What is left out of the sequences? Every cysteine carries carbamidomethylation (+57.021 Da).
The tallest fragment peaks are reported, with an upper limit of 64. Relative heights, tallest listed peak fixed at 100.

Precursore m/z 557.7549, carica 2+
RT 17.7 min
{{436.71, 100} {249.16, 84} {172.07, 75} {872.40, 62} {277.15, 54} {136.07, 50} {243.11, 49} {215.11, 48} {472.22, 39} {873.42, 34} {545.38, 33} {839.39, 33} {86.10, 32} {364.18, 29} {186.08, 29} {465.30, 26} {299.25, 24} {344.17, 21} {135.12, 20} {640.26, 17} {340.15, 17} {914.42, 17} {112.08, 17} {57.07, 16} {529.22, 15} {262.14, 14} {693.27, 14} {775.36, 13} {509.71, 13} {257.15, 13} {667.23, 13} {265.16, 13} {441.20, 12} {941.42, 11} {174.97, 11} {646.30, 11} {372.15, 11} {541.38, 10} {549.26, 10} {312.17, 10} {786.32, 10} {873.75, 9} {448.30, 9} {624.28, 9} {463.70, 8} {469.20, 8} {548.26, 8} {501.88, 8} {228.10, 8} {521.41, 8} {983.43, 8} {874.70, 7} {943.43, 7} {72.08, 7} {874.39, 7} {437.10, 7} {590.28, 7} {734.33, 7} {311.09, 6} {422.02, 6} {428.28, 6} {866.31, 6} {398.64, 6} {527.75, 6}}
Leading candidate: GGGAPEGNWRN
Probability correct: 98%
PTMs: none
Calculated mass: 1113.4952 Da
Share of listed intensity explained: 36%
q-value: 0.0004
Order taken from the database: G7-N8, W9-N11
Labelled peaks: b3 172.07 | a4 215.11 | b4 243.11 | a5 312.17 | b5 340.15 | y7^2+ 436.71 | y8-17^2+ 463.70 | b6 469.20 | y8^2+ 472.22 | b8 640.26 | y5 646.30 | y6 775.36 | y7 872.40 | y8 943.43 | y9-17 983.43

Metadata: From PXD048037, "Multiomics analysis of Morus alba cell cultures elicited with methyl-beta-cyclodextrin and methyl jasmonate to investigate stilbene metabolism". Biological source: Morus alba. Morus alba cell suspension cultures were elicited with methyl-beta-cyclodextrin plus methyl jasmonate to study stilbene biosynthesis. Elicited and control cultures were sampled over a time course, and label-free proteomics was run at 24, 48 and 72 hours alongside RNA-seq used to reannotate the genome. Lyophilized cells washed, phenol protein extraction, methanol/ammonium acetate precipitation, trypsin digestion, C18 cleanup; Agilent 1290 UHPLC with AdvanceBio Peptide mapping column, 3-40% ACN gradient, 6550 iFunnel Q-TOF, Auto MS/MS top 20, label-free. Recorded for this sample: material: suspension culture cells; extract: total protein, phenol extraction, tryptic digest; time: 72 h. Proteins were cut into peptides with trypsin. Spectra were acquired by CID fragmentation; the instrument was 6550 iFunnel Q-TOF LC/MS.